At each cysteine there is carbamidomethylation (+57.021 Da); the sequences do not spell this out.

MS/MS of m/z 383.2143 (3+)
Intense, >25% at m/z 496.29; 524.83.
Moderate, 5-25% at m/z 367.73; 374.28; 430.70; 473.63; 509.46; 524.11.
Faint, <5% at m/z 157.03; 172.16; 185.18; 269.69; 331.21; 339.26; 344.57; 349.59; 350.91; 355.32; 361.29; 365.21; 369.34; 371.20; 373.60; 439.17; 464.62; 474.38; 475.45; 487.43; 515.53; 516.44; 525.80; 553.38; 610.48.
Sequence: VGMIHGGLTPR[+10.0083]
Probability correct: 0.99
Modifications: a heavy SILAC label on R11 | Molecular formula: C43[13C]6H84N12[15N]4O13S | Calculated mass: 1146.6207 Da | Error: +0.3 ppm | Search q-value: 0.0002 | Source protein: DEAD-box ATP-dependent RNA helicase CshB (cshB, A0A0H3KGR0) | Residues: 270-280 | Taxon: Staphylococcus aureus | Residues the ladder does not order: I4-H5, L8-R11
Ions assigned: 157.03: b(2)+ | 430.70: y(8)++ | 496.29: y(4)+ | 524.83: y(10)++ | 553.38: y(5)+ | 610.48: y(6)+

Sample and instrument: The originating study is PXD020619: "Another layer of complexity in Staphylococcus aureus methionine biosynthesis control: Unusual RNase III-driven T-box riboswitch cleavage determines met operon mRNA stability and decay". The sample comes from Staphylococcus aureus subsp. aureus str. Newman. Digested with trypsin. The fragments were produced by CID. Low-resolution MS/MS; allow 0.5 m/z on fragment masses.